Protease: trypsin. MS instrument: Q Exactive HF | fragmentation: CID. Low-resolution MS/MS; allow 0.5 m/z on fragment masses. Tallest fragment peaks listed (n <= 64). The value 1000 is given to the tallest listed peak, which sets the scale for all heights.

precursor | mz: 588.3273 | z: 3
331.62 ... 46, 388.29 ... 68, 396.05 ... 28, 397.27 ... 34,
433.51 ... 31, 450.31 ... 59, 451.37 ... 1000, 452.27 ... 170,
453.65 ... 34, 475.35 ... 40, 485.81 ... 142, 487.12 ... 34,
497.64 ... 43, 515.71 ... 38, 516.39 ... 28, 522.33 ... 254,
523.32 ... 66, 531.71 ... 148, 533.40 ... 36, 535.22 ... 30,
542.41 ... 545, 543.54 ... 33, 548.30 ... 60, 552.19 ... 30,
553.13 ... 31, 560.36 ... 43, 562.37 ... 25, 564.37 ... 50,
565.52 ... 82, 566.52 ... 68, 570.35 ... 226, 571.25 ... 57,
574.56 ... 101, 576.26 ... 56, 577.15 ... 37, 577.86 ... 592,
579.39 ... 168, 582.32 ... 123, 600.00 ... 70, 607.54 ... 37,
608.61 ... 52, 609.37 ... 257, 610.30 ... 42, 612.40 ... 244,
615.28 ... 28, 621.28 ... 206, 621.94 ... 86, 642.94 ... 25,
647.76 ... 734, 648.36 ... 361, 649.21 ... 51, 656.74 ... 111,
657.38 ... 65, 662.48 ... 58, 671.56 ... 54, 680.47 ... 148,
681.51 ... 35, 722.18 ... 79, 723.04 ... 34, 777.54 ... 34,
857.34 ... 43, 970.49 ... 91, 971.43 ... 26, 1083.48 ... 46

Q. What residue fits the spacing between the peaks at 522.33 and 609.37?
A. Observed difference: 87.04. Matching residue: serine (S). Residue mass: 87.03.

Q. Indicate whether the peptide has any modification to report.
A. Yes, report a TMTpro tag on the N-terminus, carbamidomethylation on C1 and a TMTpro tag on K10.

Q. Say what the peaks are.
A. [(451.37, "y1 +K(tmtpro)"), (522.33, "y2 +A"), (609.37, "y3 +S"), (680.47, "y4 +A"), (397.27, "y5^2+ +L"), (857.34, "b4"), (970.49, "b5 +L"), (485.81, "b5^2+"), (1083.48, "b6 +L"), (542.41, "b6^2+"), (577.86, "b7^2+ +A"), (621.28, "b8^2+ +S"), (656.74, "b9^2+ +A"), (662.48, "y4-H2O"), (612.40, "b8-H2O^2+"), (647.76, "b9-H2O^2+"), (582.32, "precursor-H2O^3+"), (452.27, "y1 isotope"), (523.32, "y2 isotope"), (681.51, "y4 isotope"), (971.43, "b5 isotope")]

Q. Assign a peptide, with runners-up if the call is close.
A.
* (tmtpro)-C(cam)YNDLLASAK(tmtpro) (confidence 0.99)

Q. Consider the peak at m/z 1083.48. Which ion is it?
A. The peak at m/z 1083.48 is b6: the first 6 residues (CYNDLL), charge 1+.